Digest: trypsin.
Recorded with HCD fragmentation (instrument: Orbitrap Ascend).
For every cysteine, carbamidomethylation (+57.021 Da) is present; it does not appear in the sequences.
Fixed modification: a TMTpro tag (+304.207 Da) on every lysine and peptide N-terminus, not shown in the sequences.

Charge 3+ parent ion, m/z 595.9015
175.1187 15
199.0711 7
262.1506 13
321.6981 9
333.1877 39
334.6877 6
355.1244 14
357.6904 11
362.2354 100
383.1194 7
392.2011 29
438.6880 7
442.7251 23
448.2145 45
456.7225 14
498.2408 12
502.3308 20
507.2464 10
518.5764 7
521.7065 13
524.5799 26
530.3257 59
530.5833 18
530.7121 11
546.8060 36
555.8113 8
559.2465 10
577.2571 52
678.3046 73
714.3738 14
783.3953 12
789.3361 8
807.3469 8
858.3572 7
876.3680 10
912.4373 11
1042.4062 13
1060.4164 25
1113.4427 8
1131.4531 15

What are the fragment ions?
y1 175.12, y2 262.15, y3 333.19, b1 362.24, y8-H3PO4 2+ 438.69, y4 448.21, a3 502.33, b3 530.33, y5-H2O 559.25, y5 577.26, y6 678.30, b5-H3PO4 714.37, y7-H2O 789.34, y7 807.35, y8-H3PO4 876.37

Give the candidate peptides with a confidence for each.
GPAS[Phospho]DS[Phospho]ETEDASR
Probability correct: 0.99
Not ruled out: none

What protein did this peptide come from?
Protein IWS1 homolog (IWS1, Q96ST2), residues 310 to 322.

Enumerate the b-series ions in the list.
b1 and b3.

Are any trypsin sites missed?
No.

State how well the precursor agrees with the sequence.
Expected m/z 595.9015; deviation -0.1 ppm.